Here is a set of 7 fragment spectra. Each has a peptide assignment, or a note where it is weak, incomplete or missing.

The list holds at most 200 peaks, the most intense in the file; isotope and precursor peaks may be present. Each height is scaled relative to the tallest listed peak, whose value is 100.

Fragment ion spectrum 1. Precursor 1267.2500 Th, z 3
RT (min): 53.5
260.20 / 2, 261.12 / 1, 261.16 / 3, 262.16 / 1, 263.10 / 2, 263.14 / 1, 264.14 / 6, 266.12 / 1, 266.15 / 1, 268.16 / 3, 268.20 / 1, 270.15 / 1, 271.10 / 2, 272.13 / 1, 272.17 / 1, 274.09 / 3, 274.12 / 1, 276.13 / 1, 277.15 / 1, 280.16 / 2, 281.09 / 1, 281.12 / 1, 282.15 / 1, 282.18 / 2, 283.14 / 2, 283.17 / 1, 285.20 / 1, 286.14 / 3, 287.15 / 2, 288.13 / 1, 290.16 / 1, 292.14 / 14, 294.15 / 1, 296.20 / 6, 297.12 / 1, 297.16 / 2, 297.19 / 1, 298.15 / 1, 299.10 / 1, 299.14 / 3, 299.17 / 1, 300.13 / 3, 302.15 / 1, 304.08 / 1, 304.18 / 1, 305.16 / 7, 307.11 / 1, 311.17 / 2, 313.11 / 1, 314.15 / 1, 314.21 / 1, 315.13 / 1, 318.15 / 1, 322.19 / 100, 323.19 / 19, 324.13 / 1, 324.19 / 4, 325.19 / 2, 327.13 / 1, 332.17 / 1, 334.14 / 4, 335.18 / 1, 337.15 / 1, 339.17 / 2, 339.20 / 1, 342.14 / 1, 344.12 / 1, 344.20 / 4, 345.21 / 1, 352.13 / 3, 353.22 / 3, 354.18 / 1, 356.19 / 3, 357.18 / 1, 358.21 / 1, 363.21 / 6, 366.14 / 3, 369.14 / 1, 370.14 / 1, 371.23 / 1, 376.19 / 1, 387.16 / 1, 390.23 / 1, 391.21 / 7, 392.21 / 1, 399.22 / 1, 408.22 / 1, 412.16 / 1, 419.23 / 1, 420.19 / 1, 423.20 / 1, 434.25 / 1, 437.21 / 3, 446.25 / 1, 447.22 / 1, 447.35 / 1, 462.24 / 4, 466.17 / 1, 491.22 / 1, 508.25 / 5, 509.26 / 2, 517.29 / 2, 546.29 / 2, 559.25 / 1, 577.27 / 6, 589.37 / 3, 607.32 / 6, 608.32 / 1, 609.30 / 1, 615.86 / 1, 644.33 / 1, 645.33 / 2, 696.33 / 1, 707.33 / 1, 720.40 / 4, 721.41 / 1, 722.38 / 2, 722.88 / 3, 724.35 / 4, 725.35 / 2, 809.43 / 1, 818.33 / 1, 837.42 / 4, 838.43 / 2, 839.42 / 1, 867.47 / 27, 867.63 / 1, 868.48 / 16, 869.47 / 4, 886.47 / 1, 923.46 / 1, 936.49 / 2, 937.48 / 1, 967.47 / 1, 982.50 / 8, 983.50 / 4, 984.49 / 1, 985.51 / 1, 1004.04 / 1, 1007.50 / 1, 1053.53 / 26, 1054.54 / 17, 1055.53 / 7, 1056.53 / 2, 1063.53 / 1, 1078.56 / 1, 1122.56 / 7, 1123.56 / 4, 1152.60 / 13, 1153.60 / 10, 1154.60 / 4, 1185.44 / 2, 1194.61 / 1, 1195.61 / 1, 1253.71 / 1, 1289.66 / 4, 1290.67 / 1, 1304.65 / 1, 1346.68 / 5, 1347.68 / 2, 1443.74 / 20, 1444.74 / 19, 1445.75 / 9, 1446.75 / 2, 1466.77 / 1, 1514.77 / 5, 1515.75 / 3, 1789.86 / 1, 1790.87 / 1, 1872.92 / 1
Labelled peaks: 261.16 FL internal, 263.10 DF internal, 286.14 VAD internal, 292.14 PGH internal, 294.15 GHV internal, 296.20 TVL-H2O internal, 304.18 y_2-H2O, 305.16 y_2-NH3, 314.21 TVL internal, 322.19 y_2, 323.19 y_2 M+1, 324.19 y_2 M+2, 334.14 ADF internal, 339.20 LGAP internal, 370.14 b_4-NH3, 371.23 SLLG internal, 376.19 DFL internal, 387.16 b_4, 391.21 PGHV internal, 392.21 PGHV internal M+1, 399.22 LVAD internal, 420.19 y_3-NH3, 437.21 y_3, 447.22 ADFL internal, 462.24 PGHVA internal, 491.22 y_4-NH3, 508.25 y_4, 509.26 y_4 M+1, 577.27 PGHVAD internal, 607.32 y_5, 608.32 y_5 M+1, 645.33 y_11++, 720.40 y_6, 722.38 y_13++, 722.88 y_13++ M+1, 867.47 y_7, 868.48 y_7 M+1, 869.47 y_7 M+2, 982.50 y_8, 983.50 y_8 M+1, 1053.53 y_9, 1054.54 y_9 M+1, 1152.60 y_10, 1153.60 y_10 M+1, 1289.66 y_11, 1290.67 y_11 M+1, 1346.68 y_12, 1347.68 y_12 M+1, 1443.74 y_13, 1444.74 y_13 M+1, 1445.75 y_13 M+2, 1446.75 y_13 M+3, 1514.77 y_14, 1789.86 y_17, 1790.87 y_17 M+1
Peptide: NASNSC[+57.0215]TVLSLLGAPC[+57.0215]AFM[+15.9949]GSMAPGHVADFLVADFR
Confidence in the match: very likely
Intensity explained: 69%
Order taken from the database: N1-N4, S5-M19, G20-M22, F35-R36

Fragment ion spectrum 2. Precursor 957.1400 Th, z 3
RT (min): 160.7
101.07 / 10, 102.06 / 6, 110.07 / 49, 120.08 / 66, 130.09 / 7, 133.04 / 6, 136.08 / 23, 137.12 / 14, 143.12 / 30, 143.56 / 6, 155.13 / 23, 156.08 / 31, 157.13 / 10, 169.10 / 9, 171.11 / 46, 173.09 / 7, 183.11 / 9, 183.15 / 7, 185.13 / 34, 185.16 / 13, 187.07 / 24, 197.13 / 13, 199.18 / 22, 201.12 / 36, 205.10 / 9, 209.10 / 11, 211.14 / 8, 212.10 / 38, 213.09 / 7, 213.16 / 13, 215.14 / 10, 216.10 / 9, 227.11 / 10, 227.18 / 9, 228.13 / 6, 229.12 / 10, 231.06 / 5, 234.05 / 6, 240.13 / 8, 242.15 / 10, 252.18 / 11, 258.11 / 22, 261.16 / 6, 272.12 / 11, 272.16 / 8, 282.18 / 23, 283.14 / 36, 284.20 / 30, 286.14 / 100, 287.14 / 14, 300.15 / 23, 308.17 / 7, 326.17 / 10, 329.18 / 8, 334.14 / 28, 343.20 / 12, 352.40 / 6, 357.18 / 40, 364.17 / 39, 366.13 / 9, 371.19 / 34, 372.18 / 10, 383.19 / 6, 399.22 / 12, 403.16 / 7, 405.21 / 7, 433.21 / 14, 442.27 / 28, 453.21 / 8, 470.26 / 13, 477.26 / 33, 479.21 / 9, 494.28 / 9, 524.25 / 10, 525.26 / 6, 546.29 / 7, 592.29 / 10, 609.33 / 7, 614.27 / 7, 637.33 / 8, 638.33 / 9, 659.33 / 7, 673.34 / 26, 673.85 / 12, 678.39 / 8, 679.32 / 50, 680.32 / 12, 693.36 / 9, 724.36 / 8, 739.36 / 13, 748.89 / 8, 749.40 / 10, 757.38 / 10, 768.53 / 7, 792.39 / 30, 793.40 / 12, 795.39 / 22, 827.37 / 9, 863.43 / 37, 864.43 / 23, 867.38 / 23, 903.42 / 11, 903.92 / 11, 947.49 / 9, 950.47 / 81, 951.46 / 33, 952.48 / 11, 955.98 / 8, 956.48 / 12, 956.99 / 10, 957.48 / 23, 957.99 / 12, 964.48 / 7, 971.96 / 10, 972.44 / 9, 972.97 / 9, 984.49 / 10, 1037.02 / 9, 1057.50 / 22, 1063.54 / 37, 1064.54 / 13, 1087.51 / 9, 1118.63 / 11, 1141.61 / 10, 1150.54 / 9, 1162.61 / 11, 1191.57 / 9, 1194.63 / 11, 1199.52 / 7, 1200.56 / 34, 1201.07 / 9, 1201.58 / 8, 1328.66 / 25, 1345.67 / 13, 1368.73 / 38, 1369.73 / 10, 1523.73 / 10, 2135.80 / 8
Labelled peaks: 110.07 imm(H), 143.12 a_2, 156.08 y_1, 171.11 b_2, 209.10 y_2-H2O, 227.11 y_2, 242.15 AVA internal, 258.11 ADA internal, 272.16 ALS internal, 283.14 PNA internal, 286.14 b_3, 287.14 b_3 M+1, 300.15 DAL internal, 308.17 VAH internal, 329.18 a_4, 343.20 ALSA internal, 357.18 b_4, 364.17 y_3, 371.19 ADAL internal, 442.27 a_5, 453.21 SDLH internal, 470.26 b_5, 477.26 y_4, 592.29 y_5, 673.34 y_13++, 673.85 y_13++ M+1, 679.32 y_6, 680.32 y_6 M+1, 739.36 b_8-NH3, 792.39 y_7, 793.40 y_7 M+1, 863.43 y_8, 864.43 y_8 M+1, 903.42 b_18++, 903.92 b_18++ M+1, 950.47 y_9, 971.96 y_18++, 1063.54 b_11, 1064.54 b_11 M+1, 1162.61 b_12, 1191.57 y_23-NH3++, 1328.66 y_13-NH3, 1345.67 y_13, 1523.73 b_15
Peptide: VADALTNAVAHVDDMPNALSALSDLHAH picked at isotope +1
Confidence in the match: likely
Other candidates: VADALTN[+0.9840]AVAHVDDMPNALSALSDLHAH [long shot]

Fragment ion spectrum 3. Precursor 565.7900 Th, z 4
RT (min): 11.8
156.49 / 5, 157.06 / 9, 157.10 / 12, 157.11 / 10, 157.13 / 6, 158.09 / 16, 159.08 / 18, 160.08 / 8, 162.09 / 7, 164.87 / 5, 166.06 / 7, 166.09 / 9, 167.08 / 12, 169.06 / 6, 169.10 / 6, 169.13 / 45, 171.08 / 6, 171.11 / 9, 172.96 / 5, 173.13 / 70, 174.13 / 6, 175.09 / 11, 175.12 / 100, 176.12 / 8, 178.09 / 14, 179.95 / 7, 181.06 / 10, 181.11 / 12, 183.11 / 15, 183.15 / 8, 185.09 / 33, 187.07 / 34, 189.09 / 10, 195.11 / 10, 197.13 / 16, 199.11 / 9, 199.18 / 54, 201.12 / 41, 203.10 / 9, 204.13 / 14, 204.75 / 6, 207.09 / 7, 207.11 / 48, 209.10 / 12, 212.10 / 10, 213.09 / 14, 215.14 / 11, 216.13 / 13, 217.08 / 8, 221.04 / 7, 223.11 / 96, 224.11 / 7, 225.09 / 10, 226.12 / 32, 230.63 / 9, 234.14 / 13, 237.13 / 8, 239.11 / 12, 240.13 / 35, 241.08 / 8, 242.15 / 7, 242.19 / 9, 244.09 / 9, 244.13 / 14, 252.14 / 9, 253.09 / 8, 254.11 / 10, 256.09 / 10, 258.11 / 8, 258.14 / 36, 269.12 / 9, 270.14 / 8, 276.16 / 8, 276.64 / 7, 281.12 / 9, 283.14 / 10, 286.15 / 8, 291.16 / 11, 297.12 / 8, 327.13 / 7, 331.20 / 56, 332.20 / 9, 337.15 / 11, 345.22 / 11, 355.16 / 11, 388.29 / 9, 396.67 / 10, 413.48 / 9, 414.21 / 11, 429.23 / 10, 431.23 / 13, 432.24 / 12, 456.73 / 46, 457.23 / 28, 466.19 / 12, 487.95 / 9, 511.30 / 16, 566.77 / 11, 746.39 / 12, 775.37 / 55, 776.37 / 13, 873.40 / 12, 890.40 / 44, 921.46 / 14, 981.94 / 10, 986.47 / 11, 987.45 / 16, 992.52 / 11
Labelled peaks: 157.11 y_1-H2O, 158.09 y_1-NH3, 175.12 y_1, 176.12 y_1 M+1, 258.14 a_2, 286.15 b_4-H2O++, 873.40 y_7-NH3
Peptide: [+43.0058]-ELFRQRREDPDEDVTRR
Confidence in the match: toss-up

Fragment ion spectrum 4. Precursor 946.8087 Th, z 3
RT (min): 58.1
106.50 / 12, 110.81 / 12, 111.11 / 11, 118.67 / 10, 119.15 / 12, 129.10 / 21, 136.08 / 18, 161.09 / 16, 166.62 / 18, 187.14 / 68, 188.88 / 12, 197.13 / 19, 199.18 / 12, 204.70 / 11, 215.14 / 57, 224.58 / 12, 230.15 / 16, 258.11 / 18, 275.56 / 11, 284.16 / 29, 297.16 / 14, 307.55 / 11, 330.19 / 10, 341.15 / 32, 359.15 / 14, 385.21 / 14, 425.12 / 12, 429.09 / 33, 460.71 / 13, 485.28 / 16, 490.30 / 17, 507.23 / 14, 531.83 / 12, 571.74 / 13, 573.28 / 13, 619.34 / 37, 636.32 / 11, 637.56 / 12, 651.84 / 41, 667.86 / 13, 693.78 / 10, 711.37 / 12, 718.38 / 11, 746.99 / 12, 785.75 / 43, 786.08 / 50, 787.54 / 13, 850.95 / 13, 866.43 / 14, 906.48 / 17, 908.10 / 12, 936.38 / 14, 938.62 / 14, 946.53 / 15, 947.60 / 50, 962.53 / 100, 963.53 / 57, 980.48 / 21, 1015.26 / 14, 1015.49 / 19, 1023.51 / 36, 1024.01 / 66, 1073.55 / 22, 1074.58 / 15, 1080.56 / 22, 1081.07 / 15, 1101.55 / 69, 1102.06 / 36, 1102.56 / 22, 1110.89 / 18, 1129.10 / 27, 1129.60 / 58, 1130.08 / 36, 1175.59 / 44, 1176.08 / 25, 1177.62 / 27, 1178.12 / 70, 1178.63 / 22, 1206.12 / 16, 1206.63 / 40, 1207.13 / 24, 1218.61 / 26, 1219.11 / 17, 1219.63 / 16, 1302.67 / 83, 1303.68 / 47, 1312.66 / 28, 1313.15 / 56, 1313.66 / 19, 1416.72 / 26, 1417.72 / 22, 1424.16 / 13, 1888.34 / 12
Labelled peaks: 129.10 y_1-H2O, 187.14 a_2, 197.13 b_2-H2O, 215.14 b_2, 284.16 b_3-H2O, 341.15 PQD internal, 385.21 b_4-H2O, 490.30 y_4, 619.34 y_5, 651.84 y_11++, 962.53 y_8, 963.53 y_8 M+1, 1023.51 y_18++, 1024.01 y_18++ M+1, 1101.55 y_20++, 1102.06 y_20++ M+1, 1102.56 y_20++ M+2, 1218.61 y_22++, 1219.11 y_22++ M+1, 1302.67 y_11, 1303.68 y_11 M+1, 1312.66 y_24++, 1416.72 y_12, 1417.72 y_12 M+1
Peptide: ITSTSFGVSIDSLNNPQDPFVENTKK
Confidence in the match: very likely
Intensity explained: 42%
Order taken from the database: I1-T2, S3-T4, S5-F6, G7-V8, S9-N14, P16-D18, P19-V21, N23-K26

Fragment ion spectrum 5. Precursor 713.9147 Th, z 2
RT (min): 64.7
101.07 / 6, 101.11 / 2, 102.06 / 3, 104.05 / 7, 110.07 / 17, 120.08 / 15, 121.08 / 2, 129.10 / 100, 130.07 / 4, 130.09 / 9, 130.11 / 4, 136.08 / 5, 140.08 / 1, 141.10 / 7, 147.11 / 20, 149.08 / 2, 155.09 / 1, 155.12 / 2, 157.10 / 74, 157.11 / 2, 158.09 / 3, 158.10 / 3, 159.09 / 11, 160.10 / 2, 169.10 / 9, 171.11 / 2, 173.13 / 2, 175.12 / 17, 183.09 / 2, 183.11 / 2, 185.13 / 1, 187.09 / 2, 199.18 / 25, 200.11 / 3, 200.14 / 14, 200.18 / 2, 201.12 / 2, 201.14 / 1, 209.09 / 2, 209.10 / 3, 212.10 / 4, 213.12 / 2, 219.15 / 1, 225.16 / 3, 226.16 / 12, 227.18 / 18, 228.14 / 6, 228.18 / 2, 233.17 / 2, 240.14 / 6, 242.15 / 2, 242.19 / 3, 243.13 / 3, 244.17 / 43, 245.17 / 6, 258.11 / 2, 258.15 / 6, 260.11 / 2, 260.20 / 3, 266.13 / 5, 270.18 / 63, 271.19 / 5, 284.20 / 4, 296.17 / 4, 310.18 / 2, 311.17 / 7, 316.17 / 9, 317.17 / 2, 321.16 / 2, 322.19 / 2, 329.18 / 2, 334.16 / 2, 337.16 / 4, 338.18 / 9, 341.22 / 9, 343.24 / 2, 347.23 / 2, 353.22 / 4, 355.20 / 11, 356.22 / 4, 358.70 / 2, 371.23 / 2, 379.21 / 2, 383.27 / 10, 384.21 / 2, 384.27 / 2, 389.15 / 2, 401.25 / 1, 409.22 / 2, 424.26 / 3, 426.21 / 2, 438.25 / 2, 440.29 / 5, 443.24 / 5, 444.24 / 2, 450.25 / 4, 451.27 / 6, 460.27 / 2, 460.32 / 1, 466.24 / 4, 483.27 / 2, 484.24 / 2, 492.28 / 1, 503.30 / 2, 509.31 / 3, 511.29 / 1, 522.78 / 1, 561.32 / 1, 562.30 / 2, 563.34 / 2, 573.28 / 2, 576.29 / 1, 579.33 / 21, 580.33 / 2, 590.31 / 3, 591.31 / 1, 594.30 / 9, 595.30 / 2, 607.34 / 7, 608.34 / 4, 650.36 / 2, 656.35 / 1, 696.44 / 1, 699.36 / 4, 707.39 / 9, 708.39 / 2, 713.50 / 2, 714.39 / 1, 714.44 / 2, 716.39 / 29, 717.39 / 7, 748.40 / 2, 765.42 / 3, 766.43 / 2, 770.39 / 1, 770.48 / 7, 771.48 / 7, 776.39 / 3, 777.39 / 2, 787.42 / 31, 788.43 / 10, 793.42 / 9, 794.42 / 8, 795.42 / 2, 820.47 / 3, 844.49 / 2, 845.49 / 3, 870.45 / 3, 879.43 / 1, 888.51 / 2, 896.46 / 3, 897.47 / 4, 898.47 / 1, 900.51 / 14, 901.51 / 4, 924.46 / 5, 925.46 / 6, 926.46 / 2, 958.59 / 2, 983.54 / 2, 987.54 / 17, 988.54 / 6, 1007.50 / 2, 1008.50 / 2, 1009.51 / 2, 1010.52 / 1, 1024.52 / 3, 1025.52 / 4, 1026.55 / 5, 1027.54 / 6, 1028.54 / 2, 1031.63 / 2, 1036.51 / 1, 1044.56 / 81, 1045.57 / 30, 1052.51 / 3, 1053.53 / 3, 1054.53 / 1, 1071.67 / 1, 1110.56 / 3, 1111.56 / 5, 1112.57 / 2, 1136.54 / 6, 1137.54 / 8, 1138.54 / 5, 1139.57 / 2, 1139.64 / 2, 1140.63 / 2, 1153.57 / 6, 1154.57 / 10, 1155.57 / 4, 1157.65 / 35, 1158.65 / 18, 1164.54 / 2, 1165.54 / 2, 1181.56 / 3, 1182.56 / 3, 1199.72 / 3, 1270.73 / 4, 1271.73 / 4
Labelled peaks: 101.07 imm(Q), 110.07 imm(H), 129.10 a_1, 130.11 a_1 M+1, 136.08 imm(Y), 157.10 b_1, 157.11 y_1-H2O, 158.09 y_1-NH3, 158.10 b_1 M+1, 171.11 LG internal, 173.13 SL-CO internal, 175.12 y_1, 183.11 SL-H2O internal, 185.13 LA internal, 199.18 LL-CO internal, 200.18 LL-CO internal M+1, 201.12 SL internal, 209.10 AH internal, 227.18 LL internal, 228.18 LL internal M+1, 240.14 LGS-H2O internal, 242.15 QI internal, 242.19 a_2, 258.15 LGS internal, 266.13 HQ internal, 270.18 b_2, 271.19 b_2 M+1, 284.20 LLG internal, 321.16 y_2-NH3, 322.19 LAH internal, 329.18 GSLA internal, 337.16 AHQ internal, 338.18 y_2, 371.23 LLGS internal, 379.21 HQI internal, 383.27 b_3, 384.27 b_3 M+1, 409.22 SLAH internal, 440.29 b_4, 450.25 LAHQ internal, 451.27 y_3, 509.31 b_5-H2O, 522.78 y_9++, 561.32 y_4-H2O, 562.30 y_4-NH3, 579.33 y_4, 580.33 y_4 M+1, 699.36 y_5-NH3, 716.39 y_5, 717.39 y_5 M+1, 770.39 y_6-NH3, 787.42 y_6, 788.43 y_6 M+1, 900.51 y_7, 901.51 y_7 M+1, 987.54 y_8, 988.54 y_8 M+1, 1026.55 y_9-H2O, 1027.54 y_9-NH3, 1028.54 y_9-NH3 M+1, 1044.56 y_9, 1045.57 y_9 M+1, 1139.64 y_10-H2O, 1140.63 y_10-NH3, 1157.65 y_10, 1158.65 y_10 M+1, 1270.73 y_11, 1271.73 y_11 M+1
Peptide: [+43.0058]-ILLGSLAHQIYR
Confidence in the match: near certain
Intensity explained: 60%
Order taken from the database: none

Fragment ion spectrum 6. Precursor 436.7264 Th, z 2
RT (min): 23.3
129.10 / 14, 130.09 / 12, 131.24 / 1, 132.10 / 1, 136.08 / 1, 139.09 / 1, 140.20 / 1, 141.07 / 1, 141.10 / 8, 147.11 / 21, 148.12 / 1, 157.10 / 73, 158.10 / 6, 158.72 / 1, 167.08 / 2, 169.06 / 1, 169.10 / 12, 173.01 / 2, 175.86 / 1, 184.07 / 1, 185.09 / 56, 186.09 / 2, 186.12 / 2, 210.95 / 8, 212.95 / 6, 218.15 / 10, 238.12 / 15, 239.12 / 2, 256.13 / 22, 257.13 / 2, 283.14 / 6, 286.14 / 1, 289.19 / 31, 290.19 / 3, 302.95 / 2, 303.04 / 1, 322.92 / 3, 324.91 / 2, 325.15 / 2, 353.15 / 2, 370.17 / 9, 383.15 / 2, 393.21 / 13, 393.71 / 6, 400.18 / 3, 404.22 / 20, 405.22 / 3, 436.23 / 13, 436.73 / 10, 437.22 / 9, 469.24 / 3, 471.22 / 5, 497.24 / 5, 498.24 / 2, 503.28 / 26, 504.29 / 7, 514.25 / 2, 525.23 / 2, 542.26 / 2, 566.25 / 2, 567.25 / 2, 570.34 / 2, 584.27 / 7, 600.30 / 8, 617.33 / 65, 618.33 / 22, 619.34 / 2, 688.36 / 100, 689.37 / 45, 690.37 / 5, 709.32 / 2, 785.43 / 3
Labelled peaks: 129.10 y_1-H2O, 130.09 y_1-NH3, 141.10 PA-CO internal, 147.11 y_1, 148.12 y_1 M+1, 157.10 a_2, 158.10 a_2 M+1, 167.08 b_2-H2O, 169.10 PA internal, 185.09 b_2, 186.09 AN internal, 218.15 y_2, 238.12 b_3-H2O, 256.13 b_3, 257.13 b_3 M+1, 283.14 PAN internal, 289.19 y_3, 290.19 y_3 M+1, 353.15 b_4-NH3, 370.17 b_4, 393.21 y_8++, 393.71 y_8++ M+1, 400.18 ANVD internal, 404.22 y_4, 405.22 y_4 M+1, 436.73 precursor++, 437.22 precursor++ M+1, 469.24 b_5, 503.28 y_5, 504.29 y_5 M+1, 567.25 b_6-NH3, 584.27 b_6, 600.30 y_6-NH3, 617.33 y_6, 618.33 y_6 M+1, 688.36 y_7, 689.37 y_7 M+1, 690.37 y_7 M+2, 709.32 b_8-NH3
Peptide: SPANVDAAK
Confidence in the match: near certain
Intensity explained: 89%
Order taken from the database: none

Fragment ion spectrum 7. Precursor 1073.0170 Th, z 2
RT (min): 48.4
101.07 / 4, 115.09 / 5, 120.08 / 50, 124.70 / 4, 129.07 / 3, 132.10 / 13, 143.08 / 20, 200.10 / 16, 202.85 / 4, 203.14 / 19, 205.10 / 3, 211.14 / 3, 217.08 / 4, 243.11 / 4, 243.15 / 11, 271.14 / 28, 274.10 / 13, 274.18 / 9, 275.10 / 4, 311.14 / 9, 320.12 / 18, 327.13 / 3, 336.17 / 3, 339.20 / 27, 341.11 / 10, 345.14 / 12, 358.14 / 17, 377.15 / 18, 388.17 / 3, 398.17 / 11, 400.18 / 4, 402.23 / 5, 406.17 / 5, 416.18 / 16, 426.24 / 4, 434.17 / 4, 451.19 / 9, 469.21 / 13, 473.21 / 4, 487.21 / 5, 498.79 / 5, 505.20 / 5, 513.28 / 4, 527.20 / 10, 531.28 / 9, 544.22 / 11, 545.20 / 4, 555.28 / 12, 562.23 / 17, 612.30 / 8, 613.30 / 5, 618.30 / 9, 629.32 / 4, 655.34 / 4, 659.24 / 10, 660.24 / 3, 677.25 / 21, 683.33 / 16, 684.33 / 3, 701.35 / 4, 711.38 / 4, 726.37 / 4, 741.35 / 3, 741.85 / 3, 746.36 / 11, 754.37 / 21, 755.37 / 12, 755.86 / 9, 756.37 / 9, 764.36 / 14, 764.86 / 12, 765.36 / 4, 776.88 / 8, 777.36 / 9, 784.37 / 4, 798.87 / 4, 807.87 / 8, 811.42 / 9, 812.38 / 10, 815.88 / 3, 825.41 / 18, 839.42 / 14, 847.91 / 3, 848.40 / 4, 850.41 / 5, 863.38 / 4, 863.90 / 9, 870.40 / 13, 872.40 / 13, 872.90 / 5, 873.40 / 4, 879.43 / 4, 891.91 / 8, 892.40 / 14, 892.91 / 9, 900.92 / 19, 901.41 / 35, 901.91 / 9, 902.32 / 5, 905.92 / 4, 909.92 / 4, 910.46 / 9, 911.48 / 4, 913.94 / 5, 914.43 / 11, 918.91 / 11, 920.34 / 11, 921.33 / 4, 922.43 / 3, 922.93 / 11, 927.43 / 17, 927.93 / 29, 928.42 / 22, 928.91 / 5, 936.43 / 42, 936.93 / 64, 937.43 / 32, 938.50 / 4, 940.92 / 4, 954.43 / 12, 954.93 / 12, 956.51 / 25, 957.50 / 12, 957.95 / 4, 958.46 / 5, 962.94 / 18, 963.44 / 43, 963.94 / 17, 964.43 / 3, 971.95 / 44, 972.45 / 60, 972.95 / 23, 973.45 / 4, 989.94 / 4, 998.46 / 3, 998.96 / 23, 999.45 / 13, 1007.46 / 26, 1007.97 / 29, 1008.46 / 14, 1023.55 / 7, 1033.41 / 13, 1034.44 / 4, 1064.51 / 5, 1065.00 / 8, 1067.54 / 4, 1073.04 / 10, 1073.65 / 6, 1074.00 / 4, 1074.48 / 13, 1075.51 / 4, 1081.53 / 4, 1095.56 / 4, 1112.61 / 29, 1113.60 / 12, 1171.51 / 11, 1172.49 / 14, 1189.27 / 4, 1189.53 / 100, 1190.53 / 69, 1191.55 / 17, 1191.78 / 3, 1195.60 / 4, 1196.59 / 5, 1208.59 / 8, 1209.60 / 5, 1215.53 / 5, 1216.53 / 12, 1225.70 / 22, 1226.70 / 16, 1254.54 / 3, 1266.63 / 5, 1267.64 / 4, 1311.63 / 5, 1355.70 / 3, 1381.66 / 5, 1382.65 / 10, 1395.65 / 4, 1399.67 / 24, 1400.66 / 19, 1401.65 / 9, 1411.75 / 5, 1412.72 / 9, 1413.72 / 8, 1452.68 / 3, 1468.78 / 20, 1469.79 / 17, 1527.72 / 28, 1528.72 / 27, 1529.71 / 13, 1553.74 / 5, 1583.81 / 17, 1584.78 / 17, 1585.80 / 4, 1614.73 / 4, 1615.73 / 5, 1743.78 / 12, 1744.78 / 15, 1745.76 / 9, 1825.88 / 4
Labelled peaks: 101.07 imm(Q), 115.09 AA-CO internal, 120.08 imm(F), 129.07 GA internal, 132.10 y_1, 143.08 AA internal, 200.10 GAA internal, 203.14 y_2, 205.10 GF internal, 211.14 PL internal, 217.08 SE internal, 243.11 GGQ internal, 271.14 GAAA internal, 274.10 SEG internal, 274.18 y_3, 320.12 b_3, 327.13 QSE-H2O internal, 339.20 PLQ internal, 345.14 QSE internal, 358.14 GGQD internal, 377.15 b_4, 402.23 y_5, 406.17 a_5, 426.24 PLQS internal, 434.17 b_5, 531.28 y_6, 544.22 b_6-H2O, 545.20 b_6-NH3, 555.28 PLQSE internal, 562.23 b_6, 612.30 PLQSEG internal, 613.30 PLQSEG internal M+1, 618.30 y_7, 659.24 b_7-H2O, 660.24 b_7-NH3, 677.25 b_7, 726.37 y_15-NH3++, 746.36 y_8, 755.37 b_15-H2O++, 764.36 b_15++, 764.86 b_15++ M+1, 765.36 b_15++ M+2, 798.87 b_16-H2O++, 807.87 b_16++, 847.91 y_17-NH3++, 872.40 b_17++, 872.90 b_17++ M+1, 873.40 b_17++ M+2, 891.91 b_18-H2O++, 892.40 b_18-NH3++, 892.91 b_18-NH3++ M+1, 900.92 b_18++, 901.41 b_18++ M+1, 901.91 b_18++ M+2, 902.32 b_10-H2O, 920.34 b_10, 927.43 b_19-H2O++, 927.93 b_19-H2O++ M+1, 928.42 b_19-H2O++ M+2, 936.43 b_19++, 936.93 b_19++ M+1, 937.43 b_19++ M+2, 938.50 y_10-H2O, 956.51 y_10, 957.50 y_10 M+1, 962.94 b_20-H2O++, 963.44 b_20-NH3++, 963.94 b_20-NH3++ M+1, 971.95 b_20++, 972.45 b_20++ M+1, 972.95 b_20++ M+2, 973.45 b_20++ M+3, 998.46 b_21-H2O++, 998.96 b_21-NH3++, 1007.46 b_21++, 1007.97 b_21++ M+1, 1033.41 b_11, 1064.51 precursor-NH3++, 1065.00 precursor-NH3++ M+1, 1095.56 y_11-NH3, 1112.61 y_11, 1171.51 b_12-H2O, 1172.49 b_12-NH3, 1189.53 b_12, 1190.53 b_12 M+1, 1225.70 y_12, 1226.70 y_12 M+1, 1381.66 b_14-H2O, 1382.65 b_14-NH3, 1399.67 b_14, 1411.75 y_14, 1468.78 y_15, 1469.79 y_15 M+1, 1527.72 b_15, 1528.72 b_15 M+1, 1583.81 y_16, 1614.73 b_16, 1615.73 b_16 M+1, 1743.78 b_17, 1744.78 b_17 M+1, 1825.88 y_19
Peptide: DGFGGQDGGELRPLQSEGAAAL
Confidence in the match: near certain
Intensity explained: 69%
Order taken from the database: D1-F3, G9-E10, P13-L14

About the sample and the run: organism=Homo sapiens. Fragmentation by HCD.